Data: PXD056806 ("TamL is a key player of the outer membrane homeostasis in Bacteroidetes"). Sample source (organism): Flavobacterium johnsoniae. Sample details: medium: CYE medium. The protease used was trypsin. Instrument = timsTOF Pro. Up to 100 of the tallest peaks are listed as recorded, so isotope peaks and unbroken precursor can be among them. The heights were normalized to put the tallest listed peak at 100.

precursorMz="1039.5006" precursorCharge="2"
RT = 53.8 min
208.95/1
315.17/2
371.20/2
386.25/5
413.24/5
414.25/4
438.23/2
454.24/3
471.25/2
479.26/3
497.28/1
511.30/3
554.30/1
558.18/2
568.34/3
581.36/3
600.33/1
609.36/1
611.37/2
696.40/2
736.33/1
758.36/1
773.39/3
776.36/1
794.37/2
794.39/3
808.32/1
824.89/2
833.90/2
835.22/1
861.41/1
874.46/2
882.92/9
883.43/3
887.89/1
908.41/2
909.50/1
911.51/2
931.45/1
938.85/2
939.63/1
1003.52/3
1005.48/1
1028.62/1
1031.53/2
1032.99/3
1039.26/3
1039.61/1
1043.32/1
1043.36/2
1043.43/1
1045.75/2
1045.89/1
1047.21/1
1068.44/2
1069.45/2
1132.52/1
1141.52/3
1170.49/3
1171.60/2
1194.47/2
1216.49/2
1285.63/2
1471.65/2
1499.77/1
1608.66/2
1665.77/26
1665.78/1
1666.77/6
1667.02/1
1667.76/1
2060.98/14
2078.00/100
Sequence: AEIVPVSNVTC[Carbamidomethyl]NGANNGSFK
Match probability: 90%
Could also be: none
Modifications: carbamidomethylation on C11 | Calculated mass: 2076.9899 Da | Error: -1.5 ppm | Cleavages seen: 9 of 19 | Protein match: SprB (sprB, A1E5U5) | Location: 909-928 | Neutral mass: 2076.987 Da | Stretches of unproven order: A1-I3, P5-V6, N8-V9, G13-N16, G17-K20
Peak labels:
413.24 b4
438.23 y4
609.36 b6
696.40 b7
776.36 y8-H2O
794.39 y8
824.89 y16-NH3++
882.92 y17++
883.43 y17++ isotope
908.41 y9
909.50 b9
1068.44 y10
1665.77 y16
1666.77 y16 isotope
2078.00 prec